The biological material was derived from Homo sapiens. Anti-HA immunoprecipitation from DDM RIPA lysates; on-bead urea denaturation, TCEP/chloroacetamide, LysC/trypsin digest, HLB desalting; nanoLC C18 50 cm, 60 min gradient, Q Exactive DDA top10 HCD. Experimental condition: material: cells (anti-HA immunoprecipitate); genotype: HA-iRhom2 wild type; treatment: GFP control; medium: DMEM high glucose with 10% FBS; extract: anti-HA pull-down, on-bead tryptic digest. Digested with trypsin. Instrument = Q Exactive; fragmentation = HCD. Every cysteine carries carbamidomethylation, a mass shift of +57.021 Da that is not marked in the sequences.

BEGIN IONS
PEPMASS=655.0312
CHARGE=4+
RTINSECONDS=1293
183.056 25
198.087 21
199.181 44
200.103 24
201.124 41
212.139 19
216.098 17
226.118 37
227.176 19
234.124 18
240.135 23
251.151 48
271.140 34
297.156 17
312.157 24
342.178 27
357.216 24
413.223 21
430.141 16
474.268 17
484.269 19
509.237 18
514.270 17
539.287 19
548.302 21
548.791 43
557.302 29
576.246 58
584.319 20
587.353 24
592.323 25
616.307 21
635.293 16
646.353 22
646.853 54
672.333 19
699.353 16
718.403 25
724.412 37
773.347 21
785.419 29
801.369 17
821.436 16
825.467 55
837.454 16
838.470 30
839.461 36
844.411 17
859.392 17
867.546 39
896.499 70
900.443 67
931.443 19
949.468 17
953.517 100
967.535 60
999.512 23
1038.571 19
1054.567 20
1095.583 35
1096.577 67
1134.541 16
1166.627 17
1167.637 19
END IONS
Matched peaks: y(7) (844.411), y(8) (931.443), b(4) (514.270), b(7) (773.347), a(2) (201.124)
Plausible peptides: {"DLERDSGCCVQNDHSGCIQT[Dehydrated]QR": 0.35}
Precursor neutral mass: 2616.096 Da